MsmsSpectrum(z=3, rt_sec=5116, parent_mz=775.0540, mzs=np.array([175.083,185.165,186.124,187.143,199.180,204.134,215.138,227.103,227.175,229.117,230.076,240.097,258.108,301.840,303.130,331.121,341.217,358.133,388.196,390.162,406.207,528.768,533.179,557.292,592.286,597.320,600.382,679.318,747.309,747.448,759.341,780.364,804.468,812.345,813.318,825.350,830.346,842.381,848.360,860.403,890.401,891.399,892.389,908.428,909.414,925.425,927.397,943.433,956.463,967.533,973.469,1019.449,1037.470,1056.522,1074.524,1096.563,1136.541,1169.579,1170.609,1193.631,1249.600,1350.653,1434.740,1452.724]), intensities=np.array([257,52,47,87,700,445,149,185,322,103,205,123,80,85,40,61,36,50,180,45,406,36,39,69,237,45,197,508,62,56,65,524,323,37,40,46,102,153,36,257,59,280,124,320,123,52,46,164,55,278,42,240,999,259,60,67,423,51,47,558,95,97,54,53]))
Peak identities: y2 +GK (204.13), y3 +W(ox) (406.21), y4 +W (592.29), y5 +S (679.32), y6 +T (780.36), y7 +Q (908.43), y8 +E (1037.47), y9 +V (1136.54), y10 +L (1249.60), y11 +T (1350.65), b2 +LI (227.18), b3 +N (341.22), b5 +DT (557.29), b7 +SD (759.34), b8 +T (860.40), b9 +L (973.47), b10 +T (1074.52), y2-H2O (186.12), y3-H2O (388.20), y7-H2O (890.40), y7-NH3 (891.40), y8-H2O (1019.45), b8-H2O (842.38), b9-NH3 (956.46), b10-H2O (1056.52), b11-NH3 (1170.61), a2 (199.18), internal TL-CO (187.14), internal TL (215.14), internal VE (229.12), internal ND (230.08), internal EQ-H2O (240.10), internal EQ (258.11), internal NDT (331.12)
Match: LINDTSDTLTLVEQTSWW(ox)GK (moderate, 75%)
Precursor neutral mass: 2322.140 Da

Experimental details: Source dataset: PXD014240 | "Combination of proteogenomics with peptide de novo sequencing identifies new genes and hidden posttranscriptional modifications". This sample is of Sordaria macrospora origin. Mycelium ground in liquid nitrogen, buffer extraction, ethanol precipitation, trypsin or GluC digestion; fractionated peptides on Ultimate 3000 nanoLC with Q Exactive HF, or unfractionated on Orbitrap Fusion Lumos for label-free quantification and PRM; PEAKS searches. Digested with trypsin.